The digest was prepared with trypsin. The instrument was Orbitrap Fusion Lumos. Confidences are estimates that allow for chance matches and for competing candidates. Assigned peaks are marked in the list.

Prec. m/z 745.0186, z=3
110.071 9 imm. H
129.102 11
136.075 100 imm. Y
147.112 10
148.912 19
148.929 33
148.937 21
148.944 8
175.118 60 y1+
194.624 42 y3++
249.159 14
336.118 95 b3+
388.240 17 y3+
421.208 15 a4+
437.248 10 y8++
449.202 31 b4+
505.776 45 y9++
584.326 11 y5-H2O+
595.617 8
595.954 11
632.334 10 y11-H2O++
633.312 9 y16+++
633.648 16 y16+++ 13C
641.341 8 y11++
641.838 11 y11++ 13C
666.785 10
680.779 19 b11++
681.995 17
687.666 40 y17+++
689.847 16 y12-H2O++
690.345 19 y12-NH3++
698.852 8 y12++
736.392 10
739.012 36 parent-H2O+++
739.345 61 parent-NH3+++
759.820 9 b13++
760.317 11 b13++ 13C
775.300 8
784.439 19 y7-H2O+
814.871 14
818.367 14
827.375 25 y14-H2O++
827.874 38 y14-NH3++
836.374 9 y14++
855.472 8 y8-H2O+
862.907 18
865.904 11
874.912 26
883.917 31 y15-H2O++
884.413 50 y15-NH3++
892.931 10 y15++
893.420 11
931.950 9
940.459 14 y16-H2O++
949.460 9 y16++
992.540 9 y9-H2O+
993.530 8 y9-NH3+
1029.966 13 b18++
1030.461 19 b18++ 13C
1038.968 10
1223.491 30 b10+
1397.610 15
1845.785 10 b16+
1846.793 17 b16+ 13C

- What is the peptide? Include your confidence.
  GDYIIC[Carbamidomethyl]DDRDHASIVDGRR [0.99]